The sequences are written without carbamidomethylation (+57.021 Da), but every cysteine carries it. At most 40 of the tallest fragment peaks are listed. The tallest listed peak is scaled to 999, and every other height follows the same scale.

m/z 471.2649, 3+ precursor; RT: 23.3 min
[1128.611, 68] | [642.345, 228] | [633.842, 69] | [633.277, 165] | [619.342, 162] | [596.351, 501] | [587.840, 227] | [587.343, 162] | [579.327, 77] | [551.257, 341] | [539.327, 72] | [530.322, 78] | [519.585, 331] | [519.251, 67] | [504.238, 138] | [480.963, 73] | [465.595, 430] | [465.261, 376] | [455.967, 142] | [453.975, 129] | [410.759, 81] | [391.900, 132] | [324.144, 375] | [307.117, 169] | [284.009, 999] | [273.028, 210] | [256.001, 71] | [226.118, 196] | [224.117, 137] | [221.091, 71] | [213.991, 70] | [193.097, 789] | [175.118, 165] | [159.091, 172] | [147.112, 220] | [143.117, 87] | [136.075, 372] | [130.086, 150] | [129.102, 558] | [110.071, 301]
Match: GYNKELRPVAHK (probable)
Chemical formula: C63H102N20O17
Error: -0.2 ppm
Bond coverage: 5 of 11
Measured neutral mass: 1410.773 Da
Annotation:
- immonium H, 110.071
- y1-H2O, 129.102
- y1-NH3, 130.086
- immonium Y, 136.075
- y1, 147.112
- a2, 193.097
- b2, 221.091
- y7++, 410.759
- prec-H2O+++, 465.261
- prec-H2O+++ M+1, 465.595
- y9-H2O++, 530.322
- y9++, 539.327
- y10-H2O++, 587.343
- y10-NH3++, 587.840
- y10++, 596.351
- b10, 1128.611

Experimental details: This sample is of Homo sapiens origin. The digesting enzyme was trypsin. Spectra were acquired by HCD fragmentation.